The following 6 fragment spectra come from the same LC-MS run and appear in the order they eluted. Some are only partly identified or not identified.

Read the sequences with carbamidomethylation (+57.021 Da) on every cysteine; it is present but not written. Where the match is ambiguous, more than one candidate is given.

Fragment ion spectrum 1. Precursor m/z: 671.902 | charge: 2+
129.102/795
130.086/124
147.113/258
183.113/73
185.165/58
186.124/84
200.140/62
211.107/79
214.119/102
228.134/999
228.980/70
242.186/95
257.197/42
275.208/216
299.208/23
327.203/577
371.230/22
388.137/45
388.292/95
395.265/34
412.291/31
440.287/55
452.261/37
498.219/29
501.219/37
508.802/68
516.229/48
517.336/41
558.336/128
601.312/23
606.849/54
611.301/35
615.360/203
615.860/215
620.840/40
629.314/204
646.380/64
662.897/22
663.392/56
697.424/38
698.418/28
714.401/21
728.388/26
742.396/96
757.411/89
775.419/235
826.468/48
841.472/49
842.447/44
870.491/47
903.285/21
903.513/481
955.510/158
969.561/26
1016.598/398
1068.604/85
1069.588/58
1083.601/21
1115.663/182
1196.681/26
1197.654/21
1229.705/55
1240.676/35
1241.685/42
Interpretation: no reliable match

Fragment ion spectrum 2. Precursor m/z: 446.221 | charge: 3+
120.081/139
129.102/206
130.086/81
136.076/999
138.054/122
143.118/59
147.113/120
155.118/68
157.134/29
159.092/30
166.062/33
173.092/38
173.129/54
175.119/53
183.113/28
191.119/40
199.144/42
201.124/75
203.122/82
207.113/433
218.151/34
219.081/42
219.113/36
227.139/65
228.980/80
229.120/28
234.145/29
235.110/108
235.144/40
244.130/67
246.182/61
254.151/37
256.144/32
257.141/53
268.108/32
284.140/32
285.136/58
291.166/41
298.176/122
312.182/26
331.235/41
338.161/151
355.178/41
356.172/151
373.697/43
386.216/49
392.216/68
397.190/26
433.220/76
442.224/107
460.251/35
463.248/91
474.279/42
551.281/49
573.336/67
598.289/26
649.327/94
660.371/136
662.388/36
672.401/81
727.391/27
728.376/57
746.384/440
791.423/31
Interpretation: AYAFHPWATGSK with an M+1 precursor 99%
Elemental formula: C64H86N16O16
Stretches of unproven order: A1-Y2, A3-F4
Ions assigned: 136.08: immonium Y; 746.38: y(7)+; 207.11: a(2)+; 129.10: y(1)-H2O+; 356.17: int(AFH); 120.08: immonium F; 147.11: y(1)+; 235.11: b(2)+; 442.22: y(8)++; 649.33: y(6)+; 463.25: y(5)+; 130.09: y(1)-NH3+; 433.22: y(8)-H2O++; 392.22: y(4)+; 285.14: int(FH); 728.38: y(7)-H2O+; 257.14: int(FH-CO); 551.28: y(10)++; 373.70: y(7)++; 355.18: int(PWA); 291.17: y(3)+; 191.12: int(AF-CO); 173.09: int(AT); 219.11: int(AF); 284.14: int(PW); 256.14: int(PW-CO); 159.09: immonium W; 234.15: y(2)+

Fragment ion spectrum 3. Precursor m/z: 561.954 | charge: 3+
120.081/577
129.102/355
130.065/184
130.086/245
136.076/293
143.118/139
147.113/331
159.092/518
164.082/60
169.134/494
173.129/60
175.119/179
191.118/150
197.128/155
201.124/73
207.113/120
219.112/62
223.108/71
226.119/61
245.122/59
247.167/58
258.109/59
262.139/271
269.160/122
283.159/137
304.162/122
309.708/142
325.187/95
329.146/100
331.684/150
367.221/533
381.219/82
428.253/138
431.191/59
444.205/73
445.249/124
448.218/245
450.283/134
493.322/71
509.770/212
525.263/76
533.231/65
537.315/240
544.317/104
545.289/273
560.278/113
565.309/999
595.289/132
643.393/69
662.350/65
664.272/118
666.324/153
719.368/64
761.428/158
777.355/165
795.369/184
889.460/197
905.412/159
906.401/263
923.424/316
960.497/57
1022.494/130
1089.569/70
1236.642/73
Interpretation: not identified

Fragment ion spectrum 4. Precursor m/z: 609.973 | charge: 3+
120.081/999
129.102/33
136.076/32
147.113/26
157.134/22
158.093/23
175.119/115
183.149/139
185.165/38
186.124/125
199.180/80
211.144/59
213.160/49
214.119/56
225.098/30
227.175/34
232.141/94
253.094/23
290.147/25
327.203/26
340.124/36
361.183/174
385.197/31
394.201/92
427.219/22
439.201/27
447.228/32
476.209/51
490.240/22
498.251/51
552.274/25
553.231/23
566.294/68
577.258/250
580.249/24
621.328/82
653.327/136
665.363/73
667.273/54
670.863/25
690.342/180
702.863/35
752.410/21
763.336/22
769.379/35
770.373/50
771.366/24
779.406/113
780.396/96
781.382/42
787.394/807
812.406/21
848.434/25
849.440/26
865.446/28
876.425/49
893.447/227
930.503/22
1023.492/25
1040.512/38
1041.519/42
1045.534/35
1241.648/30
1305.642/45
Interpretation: ILSHDVNNFPLTDEGR with an M+1 precursor 99%
Elemental formula: C79H123N23O27
Stretches of unproven order: S3-D5
Ions assigned: 120.08: immonium F; 787.39: y(7)+; 577.26: y(5)+; 893.45: b(8)+; 690.34: y(6)+; 361.18: y(3)+; 183.15: int(PL-CO); 186.12: int(VN-CO); 175.12: y(1)+; 779.41: b(7)+; 232.14: y(2)+; 394.20: y(7)++; 199.18: a(2)+; 665.36: b(6)+; 566.29: b(5)+; 211.14: int(PL); 214.12: int(VN); 476.21: y(4)+; 770.37: y(7)-NH3+; 876.43: b(8)-NH3+; 1041.52: b(9)+ 13C; 1040.51: b(9)+; 340.12: int(SHD); 769.38: y(7)-H2O+; 227.18: b(2)+; 447.23: b(8)++; 385.20: y(7)-H2O++; 225.10: int(SH); 1023.49: b(9)-NH3+; 158.09: y(1)-NH3+; 253.09: int(HD); 427.22: int(PLTD)

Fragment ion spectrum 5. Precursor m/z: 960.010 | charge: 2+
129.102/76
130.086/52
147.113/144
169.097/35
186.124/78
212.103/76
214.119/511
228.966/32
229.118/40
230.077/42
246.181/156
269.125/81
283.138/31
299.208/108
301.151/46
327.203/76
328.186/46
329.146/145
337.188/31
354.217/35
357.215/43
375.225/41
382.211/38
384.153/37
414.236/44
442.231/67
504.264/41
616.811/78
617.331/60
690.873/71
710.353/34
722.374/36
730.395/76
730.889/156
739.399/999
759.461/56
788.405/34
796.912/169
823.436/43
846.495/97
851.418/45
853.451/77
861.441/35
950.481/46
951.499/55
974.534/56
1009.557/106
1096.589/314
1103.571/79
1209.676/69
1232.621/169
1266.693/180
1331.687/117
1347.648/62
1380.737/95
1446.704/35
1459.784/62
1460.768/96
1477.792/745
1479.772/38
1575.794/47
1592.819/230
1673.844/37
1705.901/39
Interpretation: GGVIDPNGLSYSK[Methyl]LEEVK 85%; else none of these 15%
Elemental formula: C85H139N21O29
Stretches of unproven order: G1-V3, K13-L14
Ions assigned: 739.40: y(13)++; 1477.79: y(13)+; 214.12: b(3)+; 1096.59: y(9)+; 1592.82: y(14)+; 1266.69: y(11)+; 796.91: y(14)++; 246.18: y(2)+; 730.89: y(13)-NH3++; 147.11: y(1)+; 299.21: a(4)+; 1009.56: y(8)+; 846.50: y(7)+; 1460.77: y(13)-NH3+; 1380.74: y(12)+; 269.13: int(PNG); 186.12: a(3)+; 853.45: y(15)++; 327.20: b(4)+; 129.10: y(1)-H2O+; 212.10: int(PN); 730.40: y(13)-H2O++; 690.87: y(12)++; 1209.68: y(10)+; 442.23: b(5)+; 1459.78: y(13)-H2O+; 759.46: y(6)+; 951.50: p-NH3++; 130.09: y(1)-NH3+; 1575.79: y(14)-NH3+; 328.19: int(VID); 414.24: a(5)+; 823.44: b(9)+; 357.22: y(3)-H2O+; 504.26: y(4)+; 375.23: y(3)+; 229.12: int(ID); 1705.90: y(15)+; 382.21: int(PNGL); 1673.84: b(16)+; 384.15: int(DPNG); 710.35: b(8)+; 788.41: y(14)-NH3++

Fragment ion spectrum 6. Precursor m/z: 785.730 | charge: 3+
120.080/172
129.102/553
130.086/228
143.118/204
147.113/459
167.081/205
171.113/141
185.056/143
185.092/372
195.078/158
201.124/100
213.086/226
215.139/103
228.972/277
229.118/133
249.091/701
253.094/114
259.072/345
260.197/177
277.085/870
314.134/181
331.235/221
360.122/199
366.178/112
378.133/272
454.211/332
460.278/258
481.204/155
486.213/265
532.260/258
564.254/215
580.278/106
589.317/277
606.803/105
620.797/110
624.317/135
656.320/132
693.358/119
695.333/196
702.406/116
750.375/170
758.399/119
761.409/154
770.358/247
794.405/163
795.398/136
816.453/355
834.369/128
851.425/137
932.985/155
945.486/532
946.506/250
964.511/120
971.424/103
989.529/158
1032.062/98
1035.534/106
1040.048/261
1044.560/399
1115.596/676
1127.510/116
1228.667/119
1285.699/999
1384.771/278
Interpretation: none found

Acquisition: Experimental condition: organism: Metallosphaera javensis; material: whole cells; treatment: none (host monoculture). The peptides come from proteins digested with trypsin. Peptides were fragmented with HCD and the spectra were recorded on Orbitrap Exploris 480.